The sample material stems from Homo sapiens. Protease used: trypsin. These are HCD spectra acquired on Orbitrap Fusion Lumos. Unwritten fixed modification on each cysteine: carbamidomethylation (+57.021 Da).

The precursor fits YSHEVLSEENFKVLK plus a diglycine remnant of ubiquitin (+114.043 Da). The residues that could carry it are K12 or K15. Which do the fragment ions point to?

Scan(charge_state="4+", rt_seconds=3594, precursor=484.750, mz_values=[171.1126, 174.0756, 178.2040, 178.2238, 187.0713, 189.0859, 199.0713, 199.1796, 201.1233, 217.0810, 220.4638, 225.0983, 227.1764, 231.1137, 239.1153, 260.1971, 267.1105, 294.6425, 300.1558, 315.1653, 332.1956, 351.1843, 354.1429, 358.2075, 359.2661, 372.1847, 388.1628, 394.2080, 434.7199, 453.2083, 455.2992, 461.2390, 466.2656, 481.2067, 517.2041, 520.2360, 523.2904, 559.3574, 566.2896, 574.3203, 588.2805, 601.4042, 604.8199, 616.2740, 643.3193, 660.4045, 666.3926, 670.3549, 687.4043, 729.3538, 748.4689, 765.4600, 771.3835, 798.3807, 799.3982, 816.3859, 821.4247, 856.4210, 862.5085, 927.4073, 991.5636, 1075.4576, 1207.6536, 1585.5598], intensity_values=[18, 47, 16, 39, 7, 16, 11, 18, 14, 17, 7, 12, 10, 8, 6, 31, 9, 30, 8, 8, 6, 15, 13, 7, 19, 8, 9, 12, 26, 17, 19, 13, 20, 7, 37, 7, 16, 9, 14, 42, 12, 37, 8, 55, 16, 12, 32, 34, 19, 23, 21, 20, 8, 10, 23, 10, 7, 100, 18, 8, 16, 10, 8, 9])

K12 carries the modification: YSHEVLSEENFK[+114.0429]VLK. On the basis of y2 at 260.1971 and y3 at 359.2661, the site that fits is K12, not K15.

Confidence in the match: 99%
Labelled peaks: 260.1971 = y2 | 354.1429 = int(SHE) | 359.2661 = y3 | 388.1628 = b3 | 453.2083 = int(SHEV) | 455.2992 = int(K[+114.0429]VL) | 517.2041 = b4 | 588.2805 = a5 | 601.4042 = y4 | 616.2740 = b5 | 729.3538 = b6 | 748.4689 = y5 | 798.3807 = b7-H2O | 816.3859 = b7 | 862.5085 = y6 | 927.4073 = b8-H2O | 991.5636 = y7 | 1207.6536 = y9